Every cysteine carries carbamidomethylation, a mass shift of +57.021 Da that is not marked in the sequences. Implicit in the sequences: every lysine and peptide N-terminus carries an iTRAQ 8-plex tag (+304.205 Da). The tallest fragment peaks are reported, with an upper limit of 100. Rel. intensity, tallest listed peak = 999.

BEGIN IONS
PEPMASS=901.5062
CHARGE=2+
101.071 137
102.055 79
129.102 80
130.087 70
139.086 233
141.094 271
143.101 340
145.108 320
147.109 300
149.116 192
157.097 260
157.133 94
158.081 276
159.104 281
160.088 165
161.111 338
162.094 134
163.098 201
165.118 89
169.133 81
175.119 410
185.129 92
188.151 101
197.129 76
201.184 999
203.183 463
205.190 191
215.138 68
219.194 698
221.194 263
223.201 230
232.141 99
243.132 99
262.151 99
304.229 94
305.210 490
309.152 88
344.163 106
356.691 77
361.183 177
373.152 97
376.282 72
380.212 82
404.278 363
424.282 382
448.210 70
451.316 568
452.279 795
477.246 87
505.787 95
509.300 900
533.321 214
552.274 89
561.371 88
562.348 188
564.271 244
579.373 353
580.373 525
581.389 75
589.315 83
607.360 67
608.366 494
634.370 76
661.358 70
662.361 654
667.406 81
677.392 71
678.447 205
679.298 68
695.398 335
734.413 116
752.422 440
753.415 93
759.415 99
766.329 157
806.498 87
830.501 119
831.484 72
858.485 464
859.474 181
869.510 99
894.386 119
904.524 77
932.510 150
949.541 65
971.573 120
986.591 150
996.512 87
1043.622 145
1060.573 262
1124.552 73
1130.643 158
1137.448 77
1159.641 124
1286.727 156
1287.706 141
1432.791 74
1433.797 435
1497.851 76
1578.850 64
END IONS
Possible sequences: {"FGVSGPM(+15.99)QVQK": "near certain, 99%"}
Formula: C66[13C]14H132N20[15N]2O22S; Precursor mass error: -2.2 ppm; Bond coverage: 9 of 10; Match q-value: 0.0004; Protein match: Uncharacterized protein (PTTT1_LOCUS29874, A0A8J9TQ09); Residues: 66-76; Protein's organism: Phaeodactylum tricornutum
Explained peaks: imm(Q) at 101.071, intact tag at 305.210, int PM(+15.99)Q at 373.152, a1 at 424.282, y1 at 451.316, b1 at 452.279, b2 at 509.300, y2-NH3 at 562.348, y2 at 579.373, a3 at 580.373, y8-NH3²⁺ at 589.315, b3 at 608.366, a4 at 667.406, b4-H2O at 677.392, y3 at 678.447, b4 at 695.398, b5-H2O at 734.413, b5 at 752.422, y4 at 806.498, precursor-CH4SO²⁺ at 869.510, b7-CH4SO at 932.510, y6-CH4SO at 986.591, b7 at 996.512, b8-CH4SO at 1060.573, b8 at 1124.552, y8-CH4SO at 1130.643, b9-CH4SO at 1159.641, y10-CH4SO at 1286.727

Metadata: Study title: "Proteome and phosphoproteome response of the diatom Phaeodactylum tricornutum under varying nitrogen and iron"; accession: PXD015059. This sample is of Phaeodactylum tricornutum origin. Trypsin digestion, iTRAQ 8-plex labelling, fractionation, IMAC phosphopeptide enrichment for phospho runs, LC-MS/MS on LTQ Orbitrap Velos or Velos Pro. Protein digestion was performed with trypsin. Data acquired on LTQ Orbitrap Velos.